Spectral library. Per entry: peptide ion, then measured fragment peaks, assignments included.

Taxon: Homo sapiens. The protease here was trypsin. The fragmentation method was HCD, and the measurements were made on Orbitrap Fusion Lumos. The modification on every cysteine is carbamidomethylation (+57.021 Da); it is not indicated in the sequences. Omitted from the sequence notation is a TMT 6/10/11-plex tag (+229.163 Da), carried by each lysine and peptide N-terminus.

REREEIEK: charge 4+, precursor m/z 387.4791
MZ:110.07, rel:6
MZ:157.13, rel:7
MZ:175.12, rel:14
MZ:178.33, rel:7
MZ:215.14, rel:6
MZ:224.48, rel:7, assignment:b(3)^3+
MZ:230.17, rel:89, assignment:cleaved tag
MZ:244.16, rel:10, assignment:y(2)-H2O^2+
MZ:258.16, rel:50, assignment:b(2)^2+
MZ:267.49, rel:23, assignment:b(4)^3+
MZ:273.49, rel:7
MZ:301.17, rel:75
MZ:310.51, rel:57, assignment:b(5)^3+
MZ:313.24, rel:9
MZ:313.70, rel:6
MZ:315.20, rel:12
MZ:327.70, rel:11, assignment:b(3)-NH3^2+
MZ:336.21, rel:11, assignment:b(3)^2+
MZ:338.87, rel:12
MZ:370.72, rel:5
MZ:376.28, rel:100, assignment:y(1)
MZ:378.22, rel:38
MZ:381.88, rel:8
MZ:382.98, rel:7, assignment:p-H2O^4+
MZ:383.22, rel:7, assignment:p-NH3^4+
MZ:391.21, rel:10, assignment:b(7)^3+
MZ:392.22, rel:37, assignment:b(4)-NH3^2+
MZ:397.22, rel:21
MZ:400.73, rel:8, assignment:b(4)^2+
MZ:403.23, rel:13
MZ:415.28, rel:6
MZ:421.24, rel:9
MZ:430.24, rel:8
MZ:434.24, rel:9
MZ:439.92, rel:8
MZ:442.74, rel:56
MZ:447.24, rel:6
MZ:451.26, rel:9
MZ:456.25, rel:7, assignment:b(5)-H2O^2+
MZ:456.74, rel:67, assignment:b(5)-NH3^2+
MZ:459.31, rel:13
MZ:464.60, rel:7
MZ:465.25, rel:30, assignment:b(5)^2+
MZ:475.34, rel:13
MZ:484.27, rel:5
MZ:487.31, rel:34, assignment:y(2)-H2O
MZ:499.28, rel:8
MZ:501.81, rel:7
MZ:505.32, rel:56, assignment:y(2)
MZ:507.80, rel:6, assignment:y(6)-H2O^2+
MZ:513.28, rel:6, assignment:b(6)-NH3^2+
MZ:515.31, rel:6
MZ:516.32, rel:11
MZ:563.80, rel:5
MZ:572.40, rel:7
MZ:572.82, rel:5
MZ:577.81, rel:7, assignment:b(7)-NH3^2+
MZ:586.32, rel:12, assignment:b(7)^2+
MZ:586.81, rel:13, assignment:b(7)^2+ 13C
MZ:595.32, rel:8
MZ:618.40, rel:10, assignment:y(3)
MZ:645.36, rel:7
MZ:650.86, rel:6
MZ:659.37, rel:7
Probability correct: 98%